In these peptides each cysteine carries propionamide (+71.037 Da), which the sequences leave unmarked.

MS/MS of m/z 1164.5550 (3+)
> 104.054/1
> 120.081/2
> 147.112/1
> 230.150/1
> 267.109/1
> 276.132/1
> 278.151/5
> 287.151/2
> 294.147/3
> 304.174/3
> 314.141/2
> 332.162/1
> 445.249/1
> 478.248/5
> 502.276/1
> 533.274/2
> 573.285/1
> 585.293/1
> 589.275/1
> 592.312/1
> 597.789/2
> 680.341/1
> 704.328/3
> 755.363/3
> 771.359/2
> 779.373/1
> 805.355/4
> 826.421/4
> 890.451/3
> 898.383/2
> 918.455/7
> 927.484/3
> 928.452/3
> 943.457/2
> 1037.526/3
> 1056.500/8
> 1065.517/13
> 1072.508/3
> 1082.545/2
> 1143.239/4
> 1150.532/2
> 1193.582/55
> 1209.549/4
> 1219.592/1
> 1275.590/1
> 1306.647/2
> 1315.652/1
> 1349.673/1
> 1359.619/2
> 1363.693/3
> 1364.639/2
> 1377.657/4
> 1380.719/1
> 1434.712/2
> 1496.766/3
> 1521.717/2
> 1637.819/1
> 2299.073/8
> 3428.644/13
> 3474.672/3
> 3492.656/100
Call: FRCPETLFQPSFIGM[+15.9949]ESAGIHETAYNSIMK
How sure: very strong, 99%
Mods: oxidation on M15 | Share of listed intensity explained: 46% | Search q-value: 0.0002 | Precursor neutral mass: 3490.643 Da | Order not shown by the fragments: F1-R2, C3-E5, P10-S11, F12-I13, G14-E16, E22-T23, N26-I28
Matched peaks:
104.054 → immonium M
120.081 → immonium F
147.112 → y1
267.109 → int(HE)
276.132 → int(FQ)
278.151 → y2
287.151 → b2-NH3
304.174 → b2
332.162 → int(PSF)
592.312 → y5
680.341 → b11-H2O^2+
704.328 → b5
755.363 → y6
805.355 → b6
826.421 → y7
890.451 → a7
918.455 → b7
1037.526 → a8
1056.500 → y9
1065.517 → b8
1193.582 → b9
1209.549 → b21-H2O^2+
1306.647 → y11
1349.673 → a11
1363.693 → y12
1377.657 → b11
1434.712 → y13
1521.717 → y14
1637.819 → b13
2299.073 → b20

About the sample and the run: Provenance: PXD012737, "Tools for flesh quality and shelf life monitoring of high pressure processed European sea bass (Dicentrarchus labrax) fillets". Sample organism: Dicentrarchus labrax. The sample: run type: pooled QC. Proteolytic enzyme: trypsin. Data acquired on TripleTOF 5600.